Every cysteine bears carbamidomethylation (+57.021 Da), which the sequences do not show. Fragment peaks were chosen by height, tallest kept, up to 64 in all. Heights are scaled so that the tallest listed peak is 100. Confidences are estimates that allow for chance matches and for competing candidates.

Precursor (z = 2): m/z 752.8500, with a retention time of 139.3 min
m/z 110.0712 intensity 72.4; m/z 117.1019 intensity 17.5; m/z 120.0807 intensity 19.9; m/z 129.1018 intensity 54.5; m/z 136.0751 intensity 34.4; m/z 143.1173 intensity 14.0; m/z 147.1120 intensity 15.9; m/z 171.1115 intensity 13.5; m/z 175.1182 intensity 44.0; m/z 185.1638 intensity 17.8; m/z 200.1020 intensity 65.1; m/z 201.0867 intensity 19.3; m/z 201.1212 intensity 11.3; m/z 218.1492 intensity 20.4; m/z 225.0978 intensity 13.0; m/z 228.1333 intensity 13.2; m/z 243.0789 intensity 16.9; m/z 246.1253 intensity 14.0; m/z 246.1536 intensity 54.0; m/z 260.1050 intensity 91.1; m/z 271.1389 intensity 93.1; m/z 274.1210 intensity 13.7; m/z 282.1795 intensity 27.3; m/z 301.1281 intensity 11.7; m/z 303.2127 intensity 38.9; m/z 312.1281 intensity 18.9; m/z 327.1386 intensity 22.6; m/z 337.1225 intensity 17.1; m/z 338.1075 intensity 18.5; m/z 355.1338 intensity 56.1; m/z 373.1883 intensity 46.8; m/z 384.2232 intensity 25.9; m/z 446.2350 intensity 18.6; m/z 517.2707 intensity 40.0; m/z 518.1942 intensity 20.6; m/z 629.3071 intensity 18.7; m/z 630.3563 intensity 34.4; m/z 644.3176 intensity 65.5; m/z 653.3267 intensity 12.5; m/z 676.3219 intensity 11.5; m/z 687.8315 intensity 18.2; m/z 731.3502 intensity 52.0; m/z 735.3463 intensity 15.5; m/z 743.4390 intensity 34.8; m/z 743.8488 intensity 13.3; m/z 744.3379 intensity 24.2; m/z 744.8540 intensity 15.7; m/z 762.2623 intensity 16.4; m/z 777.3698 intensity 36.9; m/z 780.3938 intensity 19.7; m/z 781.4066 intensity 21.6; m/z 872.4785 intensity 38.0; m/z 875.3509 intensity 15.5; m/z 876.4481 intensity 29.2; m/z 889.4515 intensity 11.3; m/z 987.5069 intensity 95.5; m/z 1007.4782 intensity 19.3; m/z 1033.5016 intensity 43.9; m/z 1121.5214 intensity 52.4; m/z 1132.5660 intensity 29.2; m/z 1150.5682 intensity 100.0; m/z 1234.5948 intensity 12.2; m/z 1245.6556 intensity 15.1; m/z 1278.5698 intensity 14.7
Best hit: [Carbamyl]-SSHYDELLAAEAR (firm, 99%)
Elemental formula: C63H97N19O24
Calculated mass: 1503.6954 Da
Cleavages seen: 11 of 12
Observed mass: 1503.685 Da
Residues whose order the peaks leave open: A10-E11
Ions assigned:
H immonium 110.0712
Y immonium 136.0751
y1 175.1182
AE internal 201.0867
SH internal 225.0978
y2 246.1536
HY internal 301.1281
a3 327.1386
b3-H2O 337.1225
b3 355.1338
y4 446.2350
y5 517.2707
b4 518.1942
y6 630.3563
y11^2+ 644.3176
y12^2+ 687.8315
y7 743.4390
p-H2O^2+ 743.8488
p-NH3^2+ 744.3379
b6 762.2623
y8 872.4785
b7 875.3509
y9 987.5069
y10-H2O 1132.5660
y10 1150.5682

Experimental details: Source species: Homo sapiens. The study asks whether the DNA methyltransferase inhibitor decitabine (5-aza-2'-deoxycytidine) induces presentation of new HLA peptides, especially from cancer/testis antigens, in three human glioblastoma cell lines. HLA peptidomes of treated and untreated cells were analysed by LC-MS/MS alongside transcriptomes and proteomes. Sample conditions: material: glioblastoma cell line cells. Precursor fragmentation: HCD.